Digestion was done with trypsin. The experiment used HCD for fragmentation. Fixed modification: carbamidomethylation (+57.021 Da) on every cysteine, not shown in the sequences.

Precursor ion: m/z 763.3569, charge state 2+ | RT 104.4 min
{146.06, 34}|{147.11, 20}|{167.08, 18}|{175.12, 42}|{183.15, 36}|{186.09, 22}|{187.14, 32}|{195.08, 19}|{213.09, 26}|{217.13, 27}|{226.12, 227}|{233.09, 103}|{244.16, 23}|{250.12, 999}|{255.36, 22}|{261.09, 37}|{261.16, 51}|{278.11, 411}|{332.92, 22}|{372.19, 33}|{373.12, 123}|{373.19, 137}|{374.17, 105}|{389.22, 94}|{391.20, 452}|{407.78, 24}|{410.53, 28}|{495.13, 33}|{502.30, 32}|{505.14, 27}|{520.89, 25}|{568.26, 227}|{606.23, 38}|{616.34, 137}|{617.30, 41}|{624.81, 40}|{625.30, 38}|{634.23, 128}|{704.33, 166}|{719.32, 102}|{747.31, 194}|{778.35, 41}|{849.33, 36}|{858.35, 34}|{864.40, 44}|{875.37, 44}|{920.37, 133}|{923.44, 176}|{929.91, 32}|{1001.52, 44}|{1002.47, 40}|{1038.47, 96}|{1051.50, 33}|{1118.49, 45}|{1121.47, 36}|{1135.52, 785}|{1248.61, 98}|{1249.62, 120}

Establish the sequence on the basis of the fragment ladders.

The precursor's neutral mass is 1524.699 Da, given m/z 763.3569 and charge 2+.

y series | from C-terminus | start H2O + H+ (19.018):
y1 147.11: +128.09 = K
y2 261.16: +114.05 = N
y3 389.22: +128.06 = Q
y4 502.30: +113.08 = L/I
y5 616.34: +114.04 = N
y7 923.44: +307.10 = a gap (could be C(+57.02) + F, in either order)
y8 1038.47: +115.03 = D
y9 1135.52: +97.05 = P
y10 1248.61: +113.09 = L/I
Mass difference, last y ion to MH+: 277.10 = a gap (could be N + Y, in either order)

b series | from N-terminus | start H+ (1.007):
b2 278.11: +277.10 = a gap (could be N + Y, in either order)
b3 391.20: +113.09 = L/I

These singly charged ions give only part of the sequence: (277.10 Da)LPD(307.10 Da)NLQNK. L is written for L/I.

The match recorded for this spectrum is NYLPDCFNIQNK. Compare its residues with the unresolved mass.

The gap of 277.10 is NY, calculated 277.106.
The gap of 307.10 is C[+57.0215]F, calculated 307.099.
Its calculated mass is 1524.703 Da, and the precursor gives 1524.699.

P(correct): 99%
Identified fragments:
m/z 147.11: y1
m/z 213.09: PD internal
m/z 250.12: a2
m/z 261.09: b2-NH3
m/z 261.16: y2
m/z 278.11: b2
m/z 372.19: y3-NH3
m/z 373.12: PDC internal
m/z 373.19: b3-H2O
m/z 374.17: b3-NH3
m/z 389.22: y3
m/z 391.20: b3
m/z 502.30: y4
m/z 568.26: y9^2
m/z 616.34: y5
m/z 624.81: y10^2
m/z 634.23: PDCFN internal
m/z 747.31: PDCFNI internal
m/z 923.44: y7
m/z 1038.47: y8
m/z 1118.49: y9-NH3
m/z 1135.52: y9
m/z 1248.61: y10
m/z 1249.62: y10 iso1